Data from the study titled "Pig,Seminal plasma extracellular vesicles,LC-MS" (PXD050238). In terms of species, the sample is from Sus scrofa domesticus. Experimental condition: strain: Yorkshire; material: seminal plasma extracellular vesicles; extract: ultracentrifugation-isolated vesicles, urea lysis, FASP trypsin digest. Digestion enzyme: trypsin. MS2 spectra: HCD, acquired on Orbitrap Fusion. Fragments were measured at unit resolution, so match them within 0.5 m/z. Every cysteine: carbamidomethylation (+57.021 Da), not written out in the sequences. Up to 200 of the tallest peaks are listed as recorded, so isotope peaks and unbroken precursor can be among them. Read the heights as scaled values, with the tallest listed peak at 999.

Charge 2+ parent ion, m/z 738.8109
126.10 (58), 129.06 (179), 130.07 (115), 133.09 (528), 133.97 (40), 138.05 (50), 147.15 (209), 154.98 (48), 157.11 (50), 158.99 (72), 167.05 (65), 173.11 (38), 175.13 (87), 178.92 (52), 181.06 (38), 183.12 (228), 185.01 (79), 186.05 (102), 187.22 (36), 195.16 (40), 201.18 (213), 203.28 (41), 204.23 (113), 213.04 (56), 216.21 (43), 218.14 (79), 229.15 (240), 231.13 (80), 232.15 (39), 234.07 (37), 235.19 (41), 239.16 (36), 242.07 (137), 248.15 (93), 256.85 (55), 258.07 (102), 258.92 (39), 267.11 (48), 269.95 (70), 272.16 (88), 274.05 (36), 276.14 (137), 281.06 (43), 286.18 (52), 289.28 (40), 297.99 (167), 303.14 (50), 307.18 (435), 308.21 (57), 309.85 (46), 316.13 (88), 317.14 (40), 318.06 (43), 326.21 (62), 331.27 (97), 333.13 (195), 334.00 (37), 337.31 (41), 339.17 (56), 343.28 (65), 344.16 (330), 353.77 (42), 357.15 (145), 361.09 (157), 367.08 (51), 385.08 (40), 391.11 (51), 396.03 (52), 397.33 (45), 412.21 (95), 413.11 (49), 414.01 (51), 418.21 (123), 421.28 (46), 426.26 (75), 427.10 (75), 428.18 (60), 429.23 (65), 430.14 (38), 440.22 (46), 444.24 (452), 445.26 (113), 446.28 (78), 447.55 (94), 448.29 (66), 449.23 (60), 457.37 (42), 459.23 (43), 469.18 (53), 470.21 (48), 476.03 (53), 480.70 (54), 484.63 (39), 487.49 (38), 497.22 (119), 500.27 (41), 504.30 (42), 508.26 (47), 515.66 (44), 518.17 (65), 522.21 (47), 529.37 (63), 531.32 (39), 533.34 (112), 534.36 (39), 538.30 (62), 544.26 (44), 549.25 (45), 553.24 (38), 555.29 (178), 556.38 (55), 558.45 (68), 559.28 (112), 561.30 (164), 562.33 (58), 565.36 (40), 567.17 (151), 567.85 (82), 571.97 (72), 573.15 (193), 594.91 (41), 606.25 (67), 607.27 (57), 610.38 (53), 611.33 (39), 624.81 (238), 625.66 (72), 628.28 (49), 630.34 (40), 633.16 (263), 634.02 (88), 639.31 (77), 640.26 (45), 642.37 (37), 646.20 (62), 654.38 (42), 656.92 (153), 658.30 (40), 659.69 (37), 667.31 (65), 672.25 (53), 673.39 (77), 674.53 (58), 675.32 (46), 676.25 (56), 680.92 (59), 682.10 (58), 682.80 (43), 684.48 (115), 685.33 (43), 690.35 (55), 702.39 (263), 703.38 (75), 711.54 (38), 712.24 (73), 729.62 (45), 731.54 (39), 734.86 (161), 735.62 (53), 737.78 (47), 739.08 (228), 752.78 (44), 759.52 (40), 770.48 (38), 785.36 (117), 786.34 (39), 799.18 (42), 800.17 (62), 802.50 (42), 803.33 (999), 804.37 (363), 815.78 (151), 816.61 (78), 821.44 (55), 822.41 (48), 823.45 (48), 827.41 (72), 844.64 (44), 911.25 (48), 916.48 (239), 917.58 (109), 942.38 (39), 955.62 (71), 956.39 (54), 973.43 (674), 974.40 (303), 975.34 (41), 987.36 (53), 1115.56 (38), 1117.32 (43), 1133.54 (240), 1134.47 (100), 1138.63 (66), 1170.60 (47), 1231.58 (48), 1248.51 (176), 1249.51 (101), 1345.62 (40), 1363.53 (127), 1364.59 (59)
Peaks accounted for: 129.06 is y1-H2O; 147.15 is y1; 201.18 is a2; 229.15 is b2; 307.18 is y2; 316.13 is a3; 326.21 is b3-H2O; 344.16 is b3; 426.26 is y3-H2O; 444.24 is y3; 445.26 is y3 iso1; 504.30 is b4; 555.29 is y4-H2O; 556.38 is y4-H2O iso1; 561.30 is b5; 562.33 is b5 iso1; 573.15 is y4; 624.81 is y10++; 702.39 is y5; 703.38 is y5 iso1; 785.36 is y6-H2O; 803.33 is y6; 804.37 is y6 iso1; 916.48 is y7; 917.58 is y7 iso1; 973.43 is y8; 974.40 is y8 iso1; 1133.54 is y9; 1134.47 is y9 iso1; 1170.60 is b10; 1248.51 is y10; 1249.51 is y10 iso1; 1363.53 is y11; 1364.59 is y11 iso1
Rank 1: LDDCGLTEEHCK, high, 99%
Mods: only the fixed ones
Chemical formula: C58H93N17O24S2
Monoisotopic mass: 1475.6021 Da
Share of listed intensity explained: 39%
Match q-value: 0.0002